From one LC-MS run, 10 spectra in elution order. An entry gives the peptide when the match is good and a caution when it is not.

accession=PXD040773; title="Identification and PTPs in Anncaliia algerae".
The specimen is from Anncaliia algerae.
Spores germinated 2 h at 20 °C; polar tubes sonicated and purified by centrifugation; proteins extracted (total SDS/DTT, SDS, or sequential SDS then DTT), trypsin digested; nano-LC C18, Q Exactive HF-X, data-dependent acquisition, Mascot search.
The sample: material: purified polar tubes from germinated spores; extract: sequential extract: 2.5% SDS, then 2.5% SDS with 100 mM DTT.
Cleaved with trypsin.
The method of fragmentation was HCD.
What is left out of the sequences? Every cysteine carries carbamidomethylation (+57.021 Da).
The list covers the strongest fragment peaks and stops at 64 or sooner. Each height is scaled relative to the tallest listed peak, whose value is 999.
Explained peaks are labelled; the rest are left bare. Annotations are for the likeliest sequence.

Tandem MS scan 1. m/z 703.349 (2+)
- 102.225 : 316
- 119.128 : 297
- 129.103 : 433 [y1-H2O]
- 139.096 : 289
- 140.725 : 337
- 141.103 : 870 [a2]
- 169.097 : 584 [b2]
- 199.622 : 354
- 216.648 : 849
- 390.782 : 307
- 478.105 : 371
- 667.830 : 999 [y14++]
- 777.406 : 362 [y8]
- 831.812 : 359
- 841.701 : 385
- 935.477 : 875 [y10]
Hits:
  APSSQGTASASEGKK - highly likely, 90%

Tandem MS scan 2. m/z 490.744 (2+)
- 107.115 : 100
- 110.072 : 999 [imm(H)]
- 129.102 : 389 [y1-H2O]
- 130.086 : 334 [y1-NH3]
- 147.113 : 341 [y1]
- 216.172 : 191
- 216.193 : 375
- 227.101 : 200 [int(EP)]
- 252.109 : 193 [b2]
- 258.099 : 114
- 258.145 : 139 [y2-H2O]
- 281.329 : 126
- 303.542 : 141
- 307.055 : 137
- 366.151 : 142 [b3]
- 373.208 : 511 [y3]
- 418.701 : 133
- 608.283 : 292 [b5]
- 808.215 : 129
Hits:
  HNNIEPEK - highly likely, 90%

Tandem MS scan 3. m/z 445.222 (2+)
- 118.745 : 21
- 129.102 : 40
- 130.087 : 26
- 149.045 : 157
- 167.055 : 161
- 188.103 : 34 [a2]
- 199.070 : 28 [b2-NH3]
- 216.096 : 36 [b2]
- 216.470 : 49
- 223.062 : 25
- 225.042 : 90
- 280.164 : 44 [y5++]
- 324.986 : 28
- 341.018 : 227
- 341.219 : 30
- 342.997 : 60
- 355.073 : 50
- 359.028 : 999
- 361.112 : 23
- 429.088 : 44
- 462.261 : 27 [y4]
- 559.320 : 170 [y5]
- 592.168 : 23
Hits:
  NTDPSSLR - highly likely, 90%

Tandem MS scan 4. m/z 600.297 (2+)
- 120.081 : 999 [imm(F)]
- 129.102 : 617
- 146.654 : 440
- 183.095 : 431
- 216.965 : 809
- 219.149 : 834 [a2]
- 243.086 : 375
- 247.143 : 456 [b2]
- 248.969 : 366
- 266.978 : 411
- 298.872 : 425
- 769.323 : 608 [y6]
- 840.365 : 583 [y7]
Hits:
  VFIAACDTFR - highly likely, 90%

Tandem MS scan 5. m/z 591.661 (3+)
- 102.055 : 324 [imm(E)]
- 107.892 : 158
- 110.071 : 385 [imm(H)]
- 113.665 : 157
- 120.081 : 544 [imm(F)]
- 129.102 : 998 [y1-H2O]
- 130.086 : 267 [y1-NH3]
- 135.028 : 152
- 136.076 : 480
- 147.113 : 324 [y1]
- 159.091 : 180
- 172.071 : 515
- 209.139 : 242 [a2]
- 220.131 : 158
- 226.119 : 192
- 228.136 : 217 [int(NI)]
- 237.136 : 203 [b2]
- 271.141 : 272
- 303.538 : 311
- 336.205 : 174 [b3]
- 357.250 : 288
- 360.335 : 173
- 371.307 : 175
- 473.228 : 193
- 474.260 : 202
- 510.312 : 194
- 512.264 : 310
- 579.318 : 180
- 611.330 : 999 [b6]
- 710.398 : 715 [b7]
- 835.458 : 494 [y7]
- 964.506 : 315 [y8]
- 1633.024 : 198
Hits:
  HVVFGAVVEGFENIKK - highly likely, 90%

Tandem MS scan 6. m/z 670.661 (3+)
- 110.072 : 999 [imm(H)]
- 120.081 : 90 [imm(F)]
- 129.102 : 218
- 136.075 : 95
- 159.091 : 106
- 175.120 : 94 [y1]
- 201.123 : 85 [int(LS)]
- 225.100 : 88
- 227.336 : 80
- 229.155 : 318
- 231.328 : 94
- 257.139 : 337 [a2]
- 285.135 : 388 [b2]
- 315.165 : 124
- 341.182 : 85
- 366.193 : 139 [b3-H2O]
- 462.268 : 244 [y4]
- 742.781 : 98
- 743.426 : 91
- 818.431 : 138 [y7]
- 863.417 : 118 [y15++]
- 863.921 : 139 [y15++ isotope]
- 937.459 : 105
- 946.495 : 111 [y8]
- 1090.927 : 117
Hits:
  HFVLDEADHQLQDLSSR - highly likely, 90%

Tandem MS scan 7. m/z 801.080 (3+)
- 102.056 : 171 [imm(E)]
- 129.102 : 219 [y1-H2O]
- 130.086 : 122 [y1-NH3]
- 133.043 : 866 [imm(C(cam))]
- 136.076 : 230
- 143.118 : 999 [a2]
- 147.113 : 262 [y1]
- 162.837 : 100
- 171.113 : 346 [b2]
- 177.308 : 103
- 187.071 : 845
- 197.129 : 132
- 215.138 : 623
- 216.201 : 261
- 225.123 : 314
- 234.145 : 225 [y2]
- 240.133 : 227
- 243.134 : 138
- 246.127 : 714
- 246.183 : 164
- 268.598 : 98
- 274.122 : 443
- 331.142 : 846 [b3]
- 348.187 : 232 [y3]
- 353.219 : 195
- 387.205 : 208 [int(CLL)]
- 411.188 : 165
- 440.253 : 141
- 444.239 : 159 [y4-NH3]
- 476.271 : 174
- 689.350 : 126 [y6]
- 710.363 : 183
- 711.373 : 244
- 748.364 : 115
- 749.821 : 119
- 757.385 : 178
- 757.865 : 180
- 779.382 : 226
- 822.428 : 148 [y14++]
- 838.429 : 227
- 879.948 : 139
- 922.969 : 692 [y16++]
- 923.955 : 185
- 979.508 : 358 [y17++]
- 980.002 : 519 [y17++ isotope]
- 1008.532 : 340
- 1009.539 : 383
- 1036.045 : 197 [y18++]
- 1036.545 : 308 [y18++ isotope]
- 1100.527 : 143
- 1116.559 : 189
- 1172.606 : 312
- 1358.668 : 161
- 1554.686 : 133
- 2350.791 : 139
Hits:
  AVCLLSNTTAIREPWNNLNSK - highly likely, 90%

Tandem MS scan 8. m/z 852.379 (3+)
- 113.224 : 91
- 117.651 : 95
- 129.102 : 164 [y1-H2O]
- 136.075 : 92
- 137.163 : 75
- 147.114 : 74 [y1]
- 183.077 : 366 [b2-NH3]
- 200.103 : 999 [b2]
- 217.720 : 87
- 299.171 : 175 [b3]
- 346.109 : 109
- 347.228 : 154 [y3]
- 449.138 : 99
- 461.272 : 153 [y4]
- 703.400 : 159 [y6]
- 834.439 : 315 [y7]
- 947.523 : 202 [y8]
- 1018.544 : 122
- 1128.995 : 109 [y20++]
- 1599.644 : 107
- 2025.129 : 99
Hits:
  AQVEGEKDMCGGCDALMELNSLK - highly likely, 90%

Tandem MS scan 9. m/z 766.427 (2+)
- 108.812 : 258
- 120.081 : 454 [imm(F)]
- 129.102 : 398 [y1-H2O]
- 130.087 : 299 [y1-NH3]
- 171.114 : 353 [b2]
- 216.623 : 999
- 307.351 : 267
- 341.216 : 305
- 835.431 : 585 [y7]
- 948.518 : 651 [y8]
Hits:
  VAINSVLAFENNLK - about even, 60%

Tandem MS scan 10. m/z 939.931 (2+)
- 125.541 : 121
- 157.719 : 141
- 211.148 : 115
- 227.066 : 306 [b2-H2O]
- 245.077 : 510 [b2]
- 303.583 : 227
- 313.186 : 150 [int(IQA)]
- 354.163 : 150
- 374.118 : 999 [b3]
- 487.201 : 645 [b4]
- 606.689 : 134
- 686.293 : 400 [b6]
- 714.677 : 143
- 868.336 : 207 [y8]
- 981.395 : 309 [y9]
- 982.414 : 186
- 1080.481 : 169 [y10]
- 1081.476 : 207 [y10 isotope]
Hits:
  (ac)-SDEIQALVIDNGSGMCK - highly likely, 90%